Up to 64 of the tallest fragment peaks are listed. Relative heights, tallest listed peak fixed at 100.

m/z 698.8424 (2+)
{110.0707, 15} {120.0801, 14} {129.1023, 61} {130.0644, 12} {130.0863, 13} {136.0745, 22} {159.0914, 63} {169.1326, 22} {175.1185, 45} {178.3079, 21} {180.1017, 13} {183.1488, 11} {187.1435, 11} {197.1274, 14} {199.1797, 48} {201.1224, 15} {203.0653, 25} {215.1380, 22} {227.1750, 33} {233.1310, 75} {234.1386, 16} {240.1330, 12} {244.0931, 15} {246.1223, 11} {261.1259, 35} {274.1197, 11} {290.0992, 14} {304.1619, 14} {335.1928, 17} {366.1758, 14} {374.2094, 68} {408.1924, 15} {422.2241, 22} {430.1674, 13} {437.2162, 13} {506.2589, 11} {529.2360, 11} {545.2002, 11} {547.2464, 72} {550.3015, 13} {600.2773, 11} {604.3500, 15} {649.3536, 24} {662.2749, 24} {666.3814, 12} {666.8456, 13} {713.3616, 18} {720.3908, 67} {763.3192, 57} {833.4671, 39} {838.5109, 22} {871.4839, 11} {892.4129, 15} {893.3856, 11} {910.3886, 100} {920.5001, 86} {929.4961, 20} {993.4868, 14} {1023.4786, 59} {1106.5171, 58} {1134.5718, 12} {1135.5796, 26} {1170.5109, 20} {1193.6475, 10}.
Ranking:
#1 IIM(ox)LFTDGGEER - 99%
Mods: oxidation on M3 | Calculated monoisotopic mass: 1395.6704 Da | Precursor error: -0.1 ppm | Source protein: Voltage-dependent calcium channel subunit alpha-2/delta-1 (Cacna2d1, O08532) | Position in protein: 357-368 | Taxon: Mus musculus | Measured neutral mass: 1395.670 Da | Order not shown by the fragments: G8-E10
Labelled peaks: 120.0801 = F immonium | 175.1185 = y1 | 199.1797 = a2 | 227.1750 = b2 | 244.0931 = int. GGE | 304.1619 = y2 | 374.2094 = b3 | 408.1924 = int. M(ox)LF | 529.2360 = y5-H2O | 547.2464 = y5 | 662.2749 = y6 | 666.8456 = parent-CH4SO^2+ | 763.3192 = y7 | 910.3886 = y8 | 1023.4786 = y9 | 1106.5171 = y10-CH4SO | 1170.5109 = y10

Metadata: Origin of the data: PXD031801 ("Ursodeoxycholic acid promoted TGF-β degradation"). The sample under study is from Mus musculus. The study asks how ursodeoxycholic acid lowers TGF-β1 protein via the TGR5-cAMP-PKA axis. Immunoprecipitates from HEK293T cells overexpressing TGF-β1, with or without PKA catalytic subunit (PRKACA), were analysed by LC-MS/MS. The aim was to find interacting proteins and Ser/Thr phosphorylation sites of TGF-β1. Enzyme: trypsin. Fragmentation was carried out by HCD, with Orbitrap Fusion Lumos as the instrument.